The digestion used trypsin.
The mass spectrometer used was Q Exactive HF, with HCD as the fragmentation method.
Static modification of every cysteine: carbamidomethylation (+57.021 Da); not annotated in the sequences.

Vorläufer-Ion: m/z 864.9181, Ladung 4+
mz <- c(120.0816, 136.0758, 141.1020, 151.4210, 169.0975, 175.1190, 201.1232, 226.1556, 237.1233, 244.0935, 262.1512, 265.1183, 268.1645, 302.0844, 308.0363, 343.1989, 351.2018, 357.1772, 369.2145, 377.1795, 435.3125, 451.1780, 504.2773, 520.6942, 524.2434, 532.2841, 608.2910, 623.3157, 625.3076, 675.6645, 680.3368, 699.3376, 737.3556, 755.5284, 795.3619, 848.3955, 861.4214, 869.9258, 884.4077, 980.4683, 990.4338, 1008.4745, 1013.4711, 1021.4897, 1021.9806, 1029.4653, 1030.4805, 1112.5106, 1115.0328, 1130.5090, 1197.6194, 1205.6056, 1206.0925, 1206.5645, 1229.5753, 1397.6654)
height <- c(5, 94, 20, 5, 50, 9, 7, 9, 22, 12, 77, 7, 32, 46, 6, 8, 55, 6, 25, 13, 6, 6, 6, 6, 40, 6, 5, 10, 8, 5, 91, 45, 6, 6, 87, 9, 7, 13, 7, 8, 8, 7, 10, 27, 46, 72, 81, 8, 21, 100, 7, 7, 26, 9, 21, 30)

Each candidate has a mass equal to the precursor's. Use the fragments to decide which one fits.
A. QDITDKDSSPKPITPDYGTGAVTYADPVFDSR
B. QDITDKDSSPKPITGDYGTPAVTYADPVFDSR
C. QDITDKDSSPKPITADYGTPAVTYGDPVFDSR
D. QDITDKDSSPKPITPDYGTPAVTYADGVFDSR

Candidate D.

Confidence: confident
Labelled peaks: 120.0816 [immonium F]; 136.0758 [immonium Y]; 141.1020 [int PA-28]; 169.0975 [int PA]; 175.1190 [y1]; 201.1232 [int VT]; 226.1556 [int PK]; 237.1233 [int TY-28]; 244.0935 [b2]; 262.1512 [y2]; 265.1183 [int TY]; 268.1645 [int PAV]; 357.1772 [b3]; 369.2145 [int TPAV]; 377.1795 [y3]; 451.1780 [int TYAD]; 524.2434 [y4]; 608.2910 [b11^2+]; 623.3157 [y5]; 680.3368 [y6]; 699.3376 [y13^2+]; 795.3619 [y7]; 848.3955 [y8-18]; 861.4214 [b16-17^2+]; 869.9258 [b16^2+]; 990.4338 [b9]; 1021.4897 [b19-18^2+]; 1021.9806 [b19-17^2+]; 1029.4653 [y9]; 1030.4805 [b19^2+]; 1112.5106 [y10-18]; 1130.5090 [y10]; 1205.6056 [b23-18^2+]; 1206.0925 [b23-17^2+]; 1229.5753 [y11]; 1397.6654 [y13]